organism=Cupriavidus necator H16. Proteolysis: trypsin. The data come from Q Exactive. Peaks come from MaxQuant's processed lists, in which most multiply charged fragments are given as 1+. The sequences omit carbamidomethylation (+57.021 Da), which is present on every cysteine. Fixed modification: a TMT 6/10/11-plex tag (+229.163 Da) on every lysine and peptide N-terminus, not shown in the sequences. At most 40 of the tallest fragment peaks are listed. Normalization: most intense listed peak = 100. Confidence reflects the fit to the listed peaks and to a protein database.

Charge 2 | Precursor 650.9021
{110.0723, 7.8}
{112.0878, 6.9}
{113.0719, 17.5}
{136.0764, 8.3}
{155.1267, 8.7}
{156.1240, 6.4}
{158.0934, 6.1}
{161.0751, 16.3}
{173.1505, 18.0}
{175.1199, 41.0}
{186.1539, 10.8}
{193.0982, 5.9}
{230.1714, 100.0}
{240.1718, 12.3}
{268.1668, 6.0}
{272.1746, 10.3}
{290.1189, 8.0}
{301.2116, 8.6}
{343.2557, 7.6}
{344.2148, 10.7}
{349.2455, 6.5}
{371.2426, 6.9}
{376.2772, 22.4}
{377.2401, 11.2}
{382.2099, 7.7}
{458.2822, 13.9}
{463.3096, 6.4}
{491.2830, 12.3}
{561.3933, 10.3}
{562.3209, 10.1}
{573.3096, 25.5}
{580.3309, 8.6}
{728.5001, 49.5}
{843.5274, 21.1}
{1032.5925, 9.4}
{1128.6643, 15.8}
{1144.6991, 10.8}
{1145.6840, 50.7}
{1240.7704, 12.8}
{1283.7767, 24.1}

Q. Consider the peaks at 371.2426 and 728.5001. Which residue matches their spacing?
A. They sit 357.2575 apart, and that matches lysine (K) with a TMT 6/10/11-plex tag (residue mass 357.2579).

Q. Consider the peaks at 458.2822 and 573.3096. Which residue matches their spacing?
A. The interval measures 115.0274 and matches aspartate (D), residue mass 115.0269.

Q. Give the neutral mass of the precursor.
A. Neutral mass: 1299.790 Da; formula: (m/z − 1.00728) × 2.

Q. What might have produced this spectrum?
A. IDDKPVR [fairly high, 90%] or LDDKPVR [very low, 5%]

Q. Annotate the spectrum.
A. immonium R-NH3 (112.0878), y(1)-NH3 (158.0934), y(1) (175.1199), whole tag (230.1714), b(1) (343.2557), y(3) (371.2426), b(2) (458.2822), b(3) (573.3096), y(4) (728.5001), y(5) (843.5274)